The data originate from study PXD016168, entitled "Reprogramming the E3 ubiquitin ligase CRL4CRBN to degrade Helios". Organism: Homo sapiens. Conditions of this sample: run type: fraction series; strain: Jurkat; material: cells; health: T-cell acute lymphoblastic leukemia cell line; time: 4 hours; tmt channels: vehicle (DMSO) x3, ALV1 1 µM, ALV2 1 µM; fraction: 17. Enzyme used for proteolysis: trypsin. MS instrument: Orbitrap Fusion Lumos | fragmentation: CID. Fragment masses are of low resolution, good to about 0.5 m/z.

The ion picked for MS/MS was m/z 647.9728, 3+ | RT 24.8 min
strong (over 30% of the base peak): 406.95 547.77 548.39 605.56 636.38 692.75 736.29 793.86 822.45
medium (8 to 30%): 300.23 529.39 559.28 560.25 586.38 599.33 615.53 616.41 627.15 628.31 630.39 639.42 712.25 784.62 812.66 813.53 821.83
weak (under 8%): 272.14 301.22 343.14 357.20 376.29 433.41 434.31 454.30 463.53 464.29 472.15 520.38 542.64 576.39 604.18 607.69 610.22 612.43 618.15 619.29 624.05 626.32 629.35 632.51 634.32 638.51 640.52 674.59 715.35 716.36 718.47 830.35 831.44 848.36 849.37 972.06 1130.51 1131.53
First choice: (ac)-SGLGDSSSDPANPDSHK(tmt)
Chance of being right: 0.99
Mods: acetylation on the N-terminus and a TMT 6/10/11-plex tag on K17 | Elemental formula: C76[13C]4H125N22[15N]O33 | Mass error: +2.6 ppm | Share of listed intensity explained: 45% | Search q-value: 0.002 | Protein's organism: Homo sapiens | Measured neutral mass: 1940.897 Da
Ions assigned:
376.29: y1 +K(tmt)
812.66: y5
406.95: y5 2+
547.77: y8 2+ +PAN
605.56: y9 2+ +D
692.75: y11 2+ +SS
736.29: y12 2+ +S
793.86: y13 2+ +D
529.39: y13 3+
821.83: y14 2+ +G
586.38: y15 3+ +L
300.23: b3 +(ac)-SGL
357.20: b4 +G
472.15: b5 +D
559.28: b6 +S
848.36: b9 +SSD
1130.51: b12 +PAN
784.62: y13-H2O 2+
628.31: b7-H2O
830.35: b9-H2O
272.14: a3
629.35: b7-H2O M+1